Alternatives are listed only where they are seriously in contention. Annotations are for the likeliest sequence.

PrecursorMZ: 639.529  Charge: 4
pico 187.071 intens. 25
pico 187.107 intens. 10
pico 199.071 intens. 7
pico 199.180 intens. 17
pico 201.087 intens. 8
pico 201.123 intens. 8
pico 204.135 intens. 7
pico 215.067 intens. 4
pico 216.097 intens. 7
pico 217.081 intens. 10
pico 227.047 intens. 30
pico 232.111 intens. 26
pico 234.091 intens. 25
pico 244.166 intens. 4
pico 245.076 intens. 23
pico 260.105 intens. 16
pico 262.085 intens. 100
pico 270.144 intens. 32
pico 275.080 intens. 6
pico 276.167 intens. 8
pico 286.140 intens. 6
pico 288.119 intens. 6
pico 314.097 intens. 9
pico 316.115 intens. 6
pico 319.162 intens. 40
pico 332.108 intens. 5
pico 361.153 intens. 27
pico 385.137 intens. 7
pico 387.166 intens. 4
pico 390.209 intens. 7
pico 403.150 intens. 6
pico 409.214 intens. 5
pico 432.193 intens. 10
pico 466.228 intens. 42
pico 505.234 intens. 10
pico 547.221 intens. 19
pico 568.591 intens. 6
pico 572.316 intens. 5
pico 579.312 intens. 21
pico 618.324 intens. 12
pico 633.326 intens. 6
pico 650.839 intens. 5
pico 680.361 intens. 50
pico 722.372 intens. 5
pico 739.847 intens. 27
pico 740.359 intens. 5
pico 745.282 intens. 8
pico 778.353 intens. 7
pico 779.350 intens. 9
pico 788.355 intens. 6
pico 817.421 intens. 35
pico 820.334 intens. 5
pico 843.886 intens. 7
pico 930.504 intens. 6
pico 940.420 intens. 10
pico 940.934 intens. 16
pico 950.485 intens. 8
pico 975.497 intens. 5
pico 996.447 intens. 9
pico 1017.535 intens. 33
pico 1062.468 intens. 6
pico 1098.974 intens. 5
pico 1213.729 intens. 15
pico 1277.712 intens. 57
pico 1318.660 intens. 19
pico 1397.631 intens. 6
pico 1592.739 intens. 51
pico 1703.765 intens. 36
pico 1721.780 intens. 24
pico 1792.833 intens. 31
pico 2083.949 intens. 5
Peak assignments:
b2: 262.085
y13: 1592.739
y6: 680.361
y4: 466.228
y3: 319.162
y14-18: 1703.765
y7: 817.421
y9: 1017.535
y15: 1792.833
b3: 361.153
y12^2: 739.847
int. C(cam)V-28: 232.111
int. AD: 187.071
a2: 234.091
y14: 1721.780
int. DE: 245.076
y5: 579.312
b5: 547.221
y11: 1318.660
int. C(cam)V: 260.105
y16^2: 940.420
b4: 432.193
int. ES: 217.081
int. DES-18: 314.097
y17-17^2: 996.447
b7-18: 745.282
int. SL: 201.123
int. AE: 201.087
int. ES-18: 199.071
int. VAD: 286.140
int. NC(cam): 275.080
y8: 930.504
int. ADE: 316.115
int. ESA: 288.119
y18^2: 1062.468
y13-17^2: 788.355
y7^2: 409.214
y11-18^2: 650.839
int. DES: 332.108
Plausible peptides:
#1 TC(cam)VADESAENC(cam)DK(cm)SLHTLFGDK (0.75)
Neutral mass: 2554.087 Da

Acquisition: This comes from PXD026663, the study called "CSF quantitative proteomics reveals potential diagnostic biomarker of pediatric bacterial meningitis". Organism: Homo sapiens. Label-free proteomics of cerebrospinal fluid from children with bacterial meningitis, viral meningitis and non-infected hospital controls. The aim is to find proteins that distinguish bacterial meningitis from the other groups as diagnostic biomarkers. Experimental condition: material: cerebrospinal fluid. The protein sample was treated with trypsin for digestion. Mass spectrometer used: Q Exactive. These are deconvoluted peaks, so an ion of higher charge, the precursor included, can appear at its 1+ m/z.